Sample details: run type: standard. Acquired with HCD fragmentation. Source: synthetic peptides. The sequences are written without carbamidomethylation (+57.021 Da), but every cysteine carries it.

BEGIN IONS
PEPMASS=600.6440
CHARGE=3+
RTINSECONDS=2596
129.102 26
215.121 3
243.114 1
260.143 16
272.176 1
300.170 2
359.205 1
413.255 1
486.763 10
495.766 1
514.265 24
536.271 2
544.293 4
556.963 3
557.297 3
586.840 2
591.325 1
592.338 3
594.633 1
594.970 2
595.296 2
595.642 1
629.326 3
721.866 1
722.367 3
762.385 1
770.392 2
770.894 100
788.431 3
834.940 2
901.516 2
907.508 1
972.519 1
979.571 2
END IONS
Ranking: {"MKPWWARDWALPSR": "high"}
Molecular formula: C85H122N24O18S
Calculated monoisotopic mass: 1798.9090 Da
Mass error: +0.7 ppm
Matched intensity: 69%
Identified fragments: y(3) (359.21), y(10)++ (629.33), y(11)++ (722.37), y(12)++ (770.89), y(12)+++ (514.27), y(13)++ (834.94), y(13)+++ (556.96), b(2) (260.14), b(8)++ (536.27), y(12)-NH3++ (762.39), b(2)-NH3 (243.11), p-H2O+++ (594.63), p-NH3+++ (594.97), y(13)+++ M+1 (557.30)